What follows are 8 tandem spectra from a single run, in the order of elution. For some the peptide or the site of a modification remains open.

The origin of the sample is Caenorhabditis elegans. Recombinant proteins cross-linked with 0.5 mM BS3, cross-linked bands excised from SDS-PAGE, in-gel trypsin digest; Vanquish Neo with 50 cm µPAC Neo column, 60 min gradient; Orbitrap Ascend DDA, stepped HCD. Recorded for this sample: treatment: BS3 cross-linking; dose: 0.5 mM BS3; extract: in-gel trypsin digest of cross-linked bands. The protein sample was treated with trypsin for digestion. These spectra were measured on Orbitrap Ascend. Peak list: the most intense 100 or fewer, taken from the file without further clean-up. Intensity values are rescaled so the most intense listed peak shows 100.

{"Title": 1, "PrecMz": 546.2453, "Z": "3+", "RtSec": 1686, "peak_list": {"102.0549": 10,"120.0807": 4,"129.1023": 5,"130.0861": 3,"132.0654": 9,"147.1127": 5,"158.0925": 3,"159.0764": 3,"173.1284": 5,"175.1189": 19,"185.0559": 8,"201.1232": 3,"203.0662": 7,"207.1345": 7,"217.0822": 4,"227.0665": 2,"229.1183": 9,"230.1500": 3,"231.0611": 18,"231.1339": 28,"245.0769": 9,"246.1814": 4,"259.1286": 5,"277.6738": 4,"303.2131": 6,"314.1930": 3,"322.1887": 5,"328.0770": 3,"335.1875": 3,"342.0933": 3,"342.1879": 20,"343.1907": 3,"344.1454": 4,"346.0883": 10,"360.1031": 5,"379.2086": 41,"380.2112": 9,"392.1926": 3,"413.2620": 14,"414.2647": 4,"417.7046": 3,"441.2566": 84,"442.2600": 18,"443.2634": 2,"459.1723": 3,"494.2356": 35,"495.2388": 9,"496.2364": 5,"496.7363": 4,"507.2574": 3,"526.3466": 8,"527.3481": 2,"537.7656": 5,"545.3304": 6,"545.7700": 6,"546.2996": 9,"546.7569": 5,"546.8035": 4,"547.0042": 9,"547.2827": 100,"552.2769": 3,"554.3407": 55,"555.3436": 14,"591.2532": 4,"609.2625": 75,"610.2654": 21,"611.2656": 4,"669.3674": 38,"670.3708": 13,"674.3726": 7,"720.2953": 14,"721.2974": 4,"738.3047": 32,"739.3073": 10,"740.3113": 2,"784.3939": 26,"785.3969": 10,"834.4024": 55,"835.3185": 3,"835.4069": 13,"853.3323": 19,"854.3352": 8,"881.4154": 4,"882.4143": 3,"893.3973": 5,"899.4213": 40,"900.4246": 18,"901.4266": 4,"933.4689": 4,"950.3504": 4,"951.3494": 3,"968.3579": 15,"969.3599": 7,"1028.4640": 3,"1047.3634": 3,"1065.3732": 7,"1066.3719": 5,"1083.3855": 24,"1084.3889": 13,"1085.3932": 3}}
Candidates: {"(+57.02)-RQVLDDDEDDGFR": "probable, 85%", "anything else": "outside chance, 15%"}
Modified residues: carbamidomethylation on the N-terminus | Theoretical neutral mass: 1635.7125 Da
Explained peaks:
102.0549	immonium E
120.0807	immonium F
158.0925	y_1-17
175.1189	y_1
201.1232	int. LD-28
203.0662	int. DD-28
217.0822	int. DE-28
227.0665	int. DE-18
229.1183	int. LD
231.0611	int. DD
245.0769	int. DE
277.6738	b_4^2
314.1930	a_2
322.1887	y_2
335.1875	b_5^2
342.0933	int. DDE-18
342.1879	b_2
343.1907	b_2+i
344.1454	int. LDD
346.0883	int. DDD
360.1031	int. DDE
379.2086	y_3
380.2112	y_3+i
413.2620	a_3
414.2647	a_3+i
441.2566	b_3
442.2600	b_3+i
443.2634	b_3+2i
459.1723	int. LDDD
494.2356	y_4
495.2388	y_4+i
526.3466	a_4
527.3481	a_4+i
554.3407	b_4
555.3436	b_4+i
591.2532	y_5-18
609.2625	y_5
610.2654	y_5+i
611.2656	y_5+2i
669.3674	b_5
670.3708	b_5+i
720.2953	y_6-18
721.2974	y_6-18+i
738.3047	y_6
739.3073	y_6+i
740.3113	y_6+2i
784.3939	b_6
785.3969	b_6+i
835.3185	y_7-18
853.3323	y_7
854.3352	y_7+i
881.4154	b_7-18
882.4143	b_7-18+i
899.4213	b_7
900.4246	b_7+i
901.4266	b_7+2i
950.3504	y_8-18
951.3494	y_8-18+i
968.3579	y_8
969.3599	y_8+i
1028.4640	b_8
1065.3732	y_9-18
1066.3719	y_9-18+i
1083.3855	y_9
1084.3889	y_9+i
1085.3932	y_9+2i

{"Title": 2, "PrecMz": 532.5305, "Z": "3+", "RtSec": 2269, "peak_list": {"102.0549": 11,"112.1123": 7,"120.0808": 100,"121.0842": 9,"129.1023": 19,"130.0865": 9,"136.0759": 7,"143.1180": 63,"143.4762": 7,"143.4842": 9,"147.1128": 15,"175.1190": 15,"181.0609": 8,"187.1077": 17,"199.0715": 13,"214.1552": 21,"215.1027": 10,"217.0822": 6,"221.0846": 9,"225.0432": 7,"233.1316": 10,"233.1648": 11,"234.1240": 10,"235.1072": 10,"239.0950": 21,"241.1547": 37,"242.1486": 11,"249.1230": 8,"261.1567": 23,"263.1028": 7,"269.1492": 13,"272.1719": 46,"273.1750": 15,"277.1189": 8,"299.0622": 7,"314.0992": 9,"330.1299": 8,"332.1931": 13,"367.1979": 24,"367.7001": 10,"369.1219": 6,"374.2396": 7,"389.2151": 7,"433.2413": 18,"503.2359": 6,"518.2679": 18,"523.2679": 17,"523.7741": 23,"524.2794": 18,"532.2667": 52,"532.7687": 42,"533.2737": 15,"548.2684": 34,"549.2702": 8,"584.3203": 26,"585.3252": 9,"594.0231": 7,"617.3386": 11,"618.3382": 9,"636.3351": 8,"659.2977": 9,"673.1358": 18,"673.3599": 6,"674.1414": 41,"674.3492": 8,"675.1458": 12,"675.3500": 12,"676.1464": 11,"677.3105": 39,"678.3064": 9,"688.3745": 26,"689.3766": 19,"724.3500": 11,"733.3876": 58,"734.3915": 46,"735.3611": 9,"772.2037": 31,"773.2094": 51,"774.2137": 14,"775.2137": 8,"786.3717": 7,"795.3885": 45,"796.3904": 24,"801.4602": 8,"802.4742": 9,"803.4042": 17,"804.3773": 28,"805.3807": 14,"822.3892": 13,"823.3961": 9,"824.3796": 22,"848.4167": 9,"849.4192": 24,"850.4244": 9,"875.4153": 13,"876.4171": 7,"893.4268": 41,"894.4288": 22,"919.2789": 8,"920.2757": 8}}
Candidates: {"M(+15.99)LEDDVFEDTANK + an iron(III) ion in place of three protons (+52.911 Da) (site open)": "probable, 90%"}
Explained peaks:
102.0549	immonium E
120.0808	immonium F
121.0842	immonium F+i
129.1023	y_1-18
130.0865	y_1-17
147.1128	y_1
233.1316	a_2
261.1567	y_2
332.1931	y_3
433.2413	y_4
548.2684	y_5
549.2702	y_5+i
659.2977	y_6-18
673.1358	b_5
677.3105	y_6
772.2037	b_6
824.3796	y_7
919.2789	b_7
920.2757	b_7+i

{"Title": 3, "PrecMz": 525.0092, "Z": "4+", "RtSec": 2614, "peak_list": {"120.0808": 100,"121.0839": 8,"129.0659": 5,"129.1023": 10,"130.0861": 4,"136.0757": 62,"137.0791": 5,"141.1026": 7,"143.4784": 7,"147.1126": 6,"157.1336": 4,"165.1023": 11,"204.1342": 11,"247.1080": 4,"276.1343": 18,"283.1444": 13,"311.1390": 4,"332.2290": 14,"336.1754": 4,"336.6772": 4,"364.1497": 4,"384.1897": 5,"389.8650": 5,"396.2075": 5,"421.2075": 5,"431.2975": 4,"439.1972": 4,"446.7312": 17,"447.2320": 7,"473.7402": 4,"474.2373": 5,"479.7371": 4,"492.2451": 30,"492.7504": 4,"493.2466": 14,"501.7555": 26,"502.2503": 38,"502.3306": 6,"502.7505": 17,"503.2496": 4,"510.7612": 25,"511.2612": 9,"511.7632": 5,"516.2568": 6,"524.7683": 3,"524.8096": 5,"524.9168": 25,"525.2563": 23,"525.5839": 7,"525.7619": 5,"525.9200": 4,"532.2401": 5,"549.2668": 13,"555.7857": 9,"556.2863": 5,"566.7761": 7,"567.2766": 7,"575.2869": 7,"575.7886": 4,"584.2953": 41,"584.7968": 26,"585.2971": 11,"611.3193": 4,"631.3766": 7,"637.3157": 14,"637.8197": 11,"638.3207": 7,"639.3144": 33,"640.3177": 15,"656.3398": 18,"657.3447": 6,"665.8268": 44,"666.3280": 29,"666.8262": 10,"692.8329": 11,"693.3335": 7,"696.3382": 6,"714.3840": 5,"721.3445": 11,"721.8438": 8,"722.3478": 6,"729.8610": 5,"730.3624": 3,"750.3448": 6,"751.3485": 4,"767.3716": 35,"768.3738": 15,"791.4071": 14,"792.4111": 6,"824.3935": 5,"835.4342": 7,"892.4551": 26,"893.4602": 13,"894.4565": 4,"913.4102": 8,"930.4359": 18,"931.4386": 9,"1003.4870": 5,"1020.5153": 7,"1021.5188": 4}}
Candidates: {"KYEAFQYFQTC(+57.02)EAVK(+57.02)K": "favoured, 75%", "anything else": "outside chance, 25%"}
Explained peaks:
120.0808	immonium F
121.0839	immonium F+i
129.1023	y_1-18
130.0861	y_1-17
136.0757	immonium Y
137.0791	immonium Y+i
147.1126	y_1
276.1343	int. FQ
283.1444	int. YF-28
311.1390	int. YF
332.2290	y_2
364.1497	int. YEA
384.1897	b_6^2
389.8650	y_9^3
396.2075	y_6^2
421.2075	b_3
431.2975	y_3
439.1972	int. FQY
446.7312	y_7^2
447.2320	y_7^2+i
474.2373	b_4-18
492.2451	b_4
493.2466	b_4+i
501.7555	y_8-18^2
502.2503	y_8-17^2
502.3306	y_4
502.7505	y_8-17^2+i
503.2496	y_8-17^2+2i
510.7612	y_8^2
511.2612	y_8^2+i
511.7632	y_8^2+2i
575.2869	y_9-18^2
575.7886	y_9-18^2+i
584.2953	y_9^2
584.7968	y_9^2+i
585.2971	y_9^2+2i
611.3193	a_5
631.3766	y_5
639.3144	b_5
640.3177	b_5+i
665.8268	y_10^2
666.3280	y_10^2+i
666.8262	y_10^2+2i
721.3445	y_11-17^2
721.8438	y_11-17^2+i
722.3478	y_11-17^2+2i
729.8610	y_11^2
730.3624	y_11^2+i
750.3448	b_6-17
751.3485	b_6-17+i
767.3716	b_6
768.3738	b_6+i
791.4071	y_6
792.4111	y_6+i
892.4551	y_7
893.4602	y_7+i
894.4565	y_7+2i
913.4102	b_7-17
930.4359	b_7
931.4386	b_7+i
1003.4870	y_8-17
1020.5153	y_8
1021.5188	y_8+i

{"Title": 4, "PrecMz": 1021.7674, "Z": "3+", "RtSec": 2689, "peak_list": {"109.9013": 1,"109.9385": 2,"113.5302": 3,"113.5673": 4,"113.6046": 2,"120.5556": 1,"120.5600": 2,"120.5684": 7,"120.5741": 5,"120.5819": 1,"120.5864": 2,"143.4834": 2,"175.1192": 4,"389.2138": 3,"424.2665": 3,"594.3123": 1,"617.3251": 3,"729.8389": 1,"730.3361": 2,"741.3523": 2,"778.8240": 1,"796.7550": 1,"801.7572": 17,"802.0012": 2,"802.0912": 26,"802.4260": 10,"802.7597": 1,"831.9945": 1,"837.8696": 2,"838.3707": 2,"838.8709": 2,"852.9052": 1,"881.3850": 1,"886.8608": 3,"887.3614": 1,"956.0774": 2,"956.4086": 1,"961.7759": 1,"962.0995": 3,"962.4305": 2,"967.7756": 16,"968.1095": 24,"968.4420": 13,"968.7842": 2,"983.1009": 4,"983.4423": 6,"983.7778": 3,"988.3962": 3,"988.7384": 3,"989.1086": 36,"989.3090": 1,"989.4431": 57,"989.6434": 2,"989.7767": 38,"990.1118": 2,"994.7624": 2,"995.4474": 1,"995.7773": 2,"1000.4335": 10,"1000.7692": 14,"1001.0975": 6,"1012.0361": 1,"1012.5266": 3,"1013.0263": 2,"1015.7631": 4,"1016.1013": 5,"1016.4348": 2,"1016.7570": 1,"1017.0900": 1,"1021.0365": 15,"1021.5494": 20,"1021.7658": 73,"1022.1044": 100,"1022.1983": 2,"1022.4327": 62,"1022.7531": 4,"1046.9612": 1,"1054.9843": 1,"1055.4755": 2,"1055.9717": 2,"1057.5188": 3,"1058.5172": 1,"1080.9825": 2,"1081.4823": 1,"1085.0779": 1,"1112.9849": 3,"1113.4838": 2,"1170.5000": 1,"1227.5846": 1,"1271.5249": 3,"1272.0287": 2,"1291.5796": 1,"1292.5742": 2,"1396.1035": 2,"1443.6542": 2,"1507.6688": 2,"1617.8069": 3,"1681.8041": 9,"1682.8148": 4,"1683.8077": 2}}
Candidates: {"RALT(+79.97)SDDDRPYADTDSM(+15.99)PEVDLDVDR": "probable, 85%", "RALTS(+79.97)DDDRPYADTDSM(+15.99)PEVDLDVDR": "outside chance, 15%"}
Modified residues: phosphorylation on T4 and oxidation on M17 | Theoretical neutral mass: 3062.2812 Da
Explained peaks (first sequence):
175.1192	y_1
389.2138	y_3
424.2665	b_4-98
617.3251	y_5
729.8389	b_13-98^2
730.3361	b_13-98^2+i
741.3523	b_7-98
778.8240	b_13^2
837.8696	b_15-98^2
838.3707	b_15-98^2+i
838.8709	b_15-98^2+2i
881.3850	b_16-98^2
886.8608	b_15^2
887.3614	b_15^2+i
989.1086	precursor-98^3
989.4431	precursor-98^3+i
989.7767	precursor-98^3+2i
990.1118	precursor-98^3+3i
1000.4335	precursor-64^3
1000.7692	precursor-64^3+i
1001.0975	precursor-64^3+2i
1015.7631	precursor-18^3
1016.1013	precursor-18^3+i
1016.4348	precursor-18^3+2i
1021.7658	precursor^3
1022.1044	precursor^3+i
1022.4327	precursor^3+2i
1046.9612	y_18-17^2
1055.4755	y_18^2
1055.9717	y_18^2+i
1057.5188	y_9
1058.5172	y_9+i
1080.9825	y_19-64^2
1081.4823	y_19-64^2+i
1112.9849	y_19^2
1113.4838	y_19^2+i
1170.5000	y_20^2
1227.5846	y_11-64
1271.5249	y_22^2
1272.0287	y_22^2+i
1396.1035	b_25-98^2
1443.6542	y_13-64
1507.6688	y_13

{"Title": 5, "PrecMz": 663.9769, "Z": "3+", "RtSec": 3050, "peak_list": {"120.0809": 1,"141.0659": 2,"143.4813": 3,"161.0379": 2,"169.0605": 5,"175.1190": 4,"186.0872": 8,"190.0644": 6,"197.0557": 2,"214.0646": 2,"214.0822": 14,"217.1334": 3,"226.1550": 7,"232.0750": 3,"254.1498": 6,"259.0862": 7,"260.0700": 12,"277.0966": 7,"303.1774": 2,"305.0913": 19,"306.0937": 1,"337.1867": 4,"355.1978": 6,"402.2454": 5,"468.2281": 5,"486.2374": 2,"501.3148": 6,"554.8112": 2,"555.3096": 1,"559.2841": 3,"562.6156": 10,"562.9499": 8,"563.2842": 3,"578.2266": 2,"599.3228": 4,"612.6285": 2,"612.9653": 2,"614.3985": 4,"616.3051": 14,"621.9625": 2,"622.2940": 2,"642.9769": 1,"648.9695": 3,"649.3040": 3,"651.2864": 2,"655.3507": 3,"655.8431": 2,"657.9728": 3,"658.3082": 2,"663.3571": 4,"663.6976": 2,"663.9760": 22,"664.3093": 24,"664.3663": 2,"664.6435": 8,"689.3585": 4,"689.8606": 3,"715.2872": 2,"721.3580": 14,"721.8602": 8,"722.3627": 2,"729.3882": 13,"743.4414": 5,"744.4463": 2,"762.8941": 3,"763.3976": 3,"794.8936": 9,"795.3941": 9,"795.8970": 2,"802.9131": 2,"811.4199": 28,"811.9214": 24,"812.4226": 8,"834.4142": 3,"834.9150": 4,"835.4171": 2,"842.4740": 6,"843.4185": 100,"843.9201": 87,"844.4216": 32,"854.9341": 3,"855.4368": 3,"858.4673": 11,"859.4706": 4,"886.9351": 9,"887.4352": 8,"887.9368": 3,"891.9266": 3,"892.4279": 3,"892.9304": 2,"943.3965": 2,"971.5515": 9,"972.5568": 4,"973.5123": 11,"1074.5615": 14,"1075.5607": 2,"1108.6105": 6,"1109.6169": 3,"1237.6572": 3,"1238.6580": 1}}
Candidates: {"(+57.02)-C(+57.02)SPFGM(+15.99)EHLDEIVVQR": "favoured, 75%", "anything else": "outside chance, 25%"}
Explained peaks:
120.0809	immonium F
175.1190	y_1
190.0644	a_1
277.0966	a_2
303.1774	y_2
305.0913	b_2
306.0937	b_2+i
402.2454	y_3
501.3148	y_4
554.8112	y_9^2
555.3096	y_9^2+i
562.6156	y_14^3
562.9499	y_14^3+i
563.2842	y_14^3+2i
578.2266	int. PFGM(+15.99)E
614.3985	y_5
657.9728	precursor-18^3
658.3082	precursor-18^3+i
663.9760	precursor^3
664.3093	precursor^3+i
664.6435	precursor^3+2i
689.3585	y_12-64^2
689.8606	y_12-64^2+i
715.2872	int. PFGM(+15.99)EH
721.3580	y_12^2
721.8602	y_12^2+i
722.3627	y_12^2+2i
743.4414	y_6
744.4463	y_6+i
762.8941	y_13-64^2
763.3976	y_13-64^2+i
794.8936	y_13^2
795.3941	y_13^2+i
795.8970	y_13^2+2i
811.4199	y_14-64^2
811.9214	y_14-64^2+i
812.4226	y_14-64^2+2i
834.4142	y_14-18^2
834.9150	y_14-18^2+i
835.4171	y_14-18^2+2i
843.4185	y_14^2
843.9201	y_14^2+i
844.4216	y_14^2+2i
854.9341	y_15-64^2
855.4368	y_15-64^2+i
858.4673	y_7
859.4706	y_7+i
886.9351	y_15^2
887.4352	y_15^2+i
887.9368	y_15^2+2i
971.5515	y_8
972.5568	y_8+i
1108.6105	y_9
1109.6169	y_9+i
1237.6572	y_10
1238.6580	y_10+i

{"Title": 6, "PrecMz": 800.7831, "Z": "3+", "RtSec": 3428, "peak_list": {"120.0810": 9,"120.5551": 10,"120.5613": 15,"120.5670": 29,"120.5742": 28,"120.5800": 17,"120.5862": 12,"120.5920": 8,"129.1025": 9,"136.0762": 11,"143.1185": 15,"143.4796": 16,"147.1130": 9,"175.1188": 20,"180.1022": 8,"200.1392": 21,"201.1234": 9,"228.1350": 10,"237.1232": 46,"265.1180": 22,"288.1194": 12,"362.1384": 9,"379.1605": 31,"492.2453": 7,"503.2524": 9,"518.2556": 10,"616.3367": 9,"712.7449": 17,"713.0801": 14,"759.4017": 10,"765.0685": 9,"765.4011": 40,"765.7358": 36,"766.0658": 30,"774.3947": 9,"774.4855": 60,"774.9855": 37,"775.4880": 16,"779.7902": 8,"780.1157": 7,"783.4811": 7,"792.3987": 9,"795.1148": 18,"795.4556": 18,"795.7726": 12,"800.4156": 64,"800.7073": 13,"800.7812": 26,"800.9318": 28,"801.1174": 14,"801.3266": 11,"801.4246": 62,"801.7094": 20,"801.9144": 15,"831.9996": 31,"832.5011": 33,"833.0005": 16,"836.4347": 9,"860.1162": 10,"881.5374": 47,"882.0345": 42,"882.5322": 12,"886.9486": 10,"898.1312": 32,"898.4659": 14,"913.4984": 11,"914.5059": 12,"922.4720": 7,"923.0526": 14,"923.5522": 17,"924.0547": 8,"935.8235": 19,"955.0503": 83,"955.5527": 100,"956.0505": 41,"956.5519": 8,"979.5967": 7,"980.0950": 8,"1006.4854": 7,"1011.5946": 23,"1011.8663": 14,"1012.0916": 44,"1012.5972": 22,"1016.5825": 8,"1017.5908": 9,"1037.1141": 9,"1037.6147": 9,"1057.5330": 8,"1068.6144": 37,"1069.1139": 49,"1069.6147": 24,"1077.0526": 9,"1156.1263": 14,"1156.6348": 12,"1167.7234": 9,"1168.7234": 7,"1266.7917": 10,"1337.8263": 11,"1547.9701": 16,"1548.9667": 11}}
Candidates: {"TYNIM(+15.99)VDPIAVEIK(+57.02)NRPILK": "favoured, 70%", "anything else": "outside chance, 30%"}
Explained peaks:
129.1025	y_1-18
136.0762	immonium Y
147.1130	y_1
237.1232	a_2
265.1180	b_2
362.1384	b_3-17
379.1605	b_3
492.2453	b_4
712.7449	y_18^3
713.0801	y_18^3+i
774.4855	y_13^2
774.9855	y_13^2+i
775.4880	y_13^2+2i
795.1148	precursor-17^3
795.4556	precursor-17^3+i
800.7812	precursor^3
801.1174	precursor^3+i
831.9996	y_14^2
832.5011	y_14^2+i
833.0005	y_14^2+2i
881.5374	y_15^2
882.0345	y_15^2+i
882.5322	y_15^2+2i
923.0526	y_16-64^2
923.5522	y_16-64^2+i
924.0547	y_16-64^2+2i
955.0503	y_16^2
955.5527	y_16^2+i
956.0505	y_16^2+2i
956.5519	y_16^2+3i
979.5967	y_17-64^2
980.0950	y_17-64^2+i
1011.5946	y_17^2
1012.0916	y_17^2+i
1012.5972	y_17^2+2i
1068.6144	y_18^2
1069.1139	y_18^2+i
1069.6147	y_18^2+2i
1167.7234	y_9
1168.7234	y_9+i
1266.7917	y_10
1337.8263	y_11
1547.9701	y_13
1548.9667	y_13+i

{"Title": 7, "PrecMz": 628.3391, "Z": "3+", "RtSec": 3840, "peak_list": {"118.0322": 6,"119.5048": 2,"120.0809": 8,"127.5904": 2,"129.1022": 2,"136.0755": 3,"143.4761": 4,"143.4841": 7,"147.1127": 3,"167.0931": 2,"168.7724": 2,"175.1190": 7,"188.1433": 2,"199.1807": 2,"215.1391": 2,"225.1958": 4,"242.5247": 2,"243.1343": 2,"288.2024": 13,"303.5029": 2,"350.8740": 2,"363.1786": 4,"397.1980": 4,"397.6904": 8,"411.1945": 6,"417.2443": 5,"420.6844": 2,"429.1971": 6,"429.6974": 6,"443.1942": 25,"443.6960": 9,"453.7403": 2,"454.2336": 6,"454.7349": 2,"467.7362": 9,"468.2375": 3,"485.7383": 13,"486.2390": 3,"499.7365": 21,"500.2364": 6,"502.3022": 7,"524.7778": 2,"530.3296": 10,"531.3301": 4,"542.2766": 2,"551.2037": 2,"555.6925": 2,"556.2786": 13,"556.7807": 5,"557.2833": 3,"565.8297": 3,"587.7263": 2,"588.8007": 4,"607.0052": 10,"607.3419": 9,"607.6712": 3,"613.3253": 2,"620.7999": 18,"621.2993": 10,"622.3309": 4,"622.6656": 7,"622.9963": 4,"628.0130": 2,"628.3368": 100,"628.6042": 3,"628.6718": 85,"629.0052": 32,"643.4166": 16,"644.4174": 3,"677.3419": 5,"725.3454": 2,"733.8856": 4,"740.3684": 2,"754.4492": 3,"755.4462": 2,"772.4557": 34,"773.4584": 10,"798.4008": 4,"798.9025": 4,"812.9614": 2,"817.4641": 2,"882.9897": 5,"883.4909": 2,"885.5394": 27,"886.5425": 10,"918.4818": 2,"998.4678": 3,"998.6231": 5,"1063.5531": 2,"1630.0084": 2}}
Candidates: {"H(+57.02)RM(+15.99)INC(+57.02)LLELLELR": "uncertain, 55%", "(+57.02)-HRM(+15.99)INC(+57.02)LLELLELR": "outside chance, 15%", "anything else": "outside chance, 30%"}
Explained peaks (first sequence):
167.0931	a_1
175.1190	y_1
215.1391	int. LE-28
243.1343	int. LE
288.2024	y_2
363.1786	b_5^2
417.2443	y_3
443.1942	b_6^2
443.6960	b_6^2+i
499.7365	b_7^2
500.2364	b_7^2+i
530.3296	y_4
531.3301	y_4+i
556.2786	b_8^2
556.7807	b_8^2+i
557.2833	b_8^2+2i
607.0052	precursor-64^3
607.3419	precursor-64^3+i
607.6712	precursor-64^3+2i
620.7999	b_9^2
621.2993	b_9^2+i
622.3309	precursor-18^3
622.6656	precursor-17^3
622.9963	precursor-17^3+i
628.3368	precursor^3
628.6718	precursor^3+i
629.0052	precursor^3+2i
643.4166	y_5
644.4174	y_5+i
677.3419	b_10^2
725.3454	b_5
733.8856	b_11^2
754.4492	y_6-18
755.4462	y_6-18+i
772.4557	y_6
773.4584	y_6+i
798.4008	b_12^2
798.9025	b_12^2+i
885.5394	y_7
886.5425	y_7+i
998.4678	b_7
998.6231	y_8

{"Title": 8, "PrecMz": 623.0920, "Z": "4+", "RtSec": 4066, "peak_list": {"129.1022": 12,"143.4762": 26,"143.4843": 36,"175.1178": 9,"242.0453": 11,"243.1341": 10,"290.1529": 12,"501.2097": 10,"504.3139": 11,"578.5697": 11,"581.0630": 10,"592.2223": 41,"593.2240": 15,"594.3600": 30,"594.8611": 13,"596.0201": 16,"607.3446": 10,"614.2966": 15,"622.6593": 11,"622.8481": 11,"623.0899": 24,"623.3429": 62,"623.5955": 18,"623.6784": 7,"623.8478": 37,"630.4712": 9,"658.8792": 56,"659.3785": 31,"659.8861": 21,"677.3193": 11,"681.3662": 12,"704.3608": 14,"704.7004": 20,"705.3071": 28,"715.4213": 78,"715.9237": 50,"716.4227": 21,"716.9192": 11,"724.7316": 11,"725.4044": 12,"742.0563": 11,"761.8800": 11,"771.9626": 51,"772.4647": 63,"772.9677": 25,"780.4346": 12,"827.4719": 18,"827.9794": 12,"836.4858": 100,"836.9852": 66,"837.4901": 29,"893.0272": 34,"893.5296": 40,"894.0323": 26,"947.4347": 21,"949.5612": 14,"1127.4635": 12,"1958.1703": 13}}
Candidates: {"(+57.02)-M(+15.99)INC(+57.02)LLELLELRVDTVAGTKK": "outside chance, 35%", "anything else": "favoured, 65%"}
Explained peaks:
129.1022	y_1-18
243.1341	int. LE
290.1529	a_2
504.3139	y_5
592.2223	b_4
593.2240	b_4+i
594.3600	y_11^2
594.8611	y_11^2+i
623.0899	precursor^4
623.3429	precursor^4+i
623.5955	precursor^4+2i
623.8478	precursor^4+3i
658.8792	y_12^2
659.3785	y_12^2+i
659.8861	y_12^2+2i
705.3071	b_5
715.4213	y_13^2
715.9237	y_13^2+i
716.4227	y_13^2+2i
716.9192	y_13^2+3i
724.7316	y_19^3
771.9626	y_14^2
772.4647	y_14^2+i
772.9677	y_14^2+2i
827.4719	y_15-18^2
827.9794	y_15-18^2+i
836.4858	y_15^2
836.9852	y_15^2+i
837.4901	y_15^2+2i
893.0272	y_16^2
893.5296	y_16^2+i
894.0323	y_16^2+2i
947.4347	b_7
949.5612	y_17^2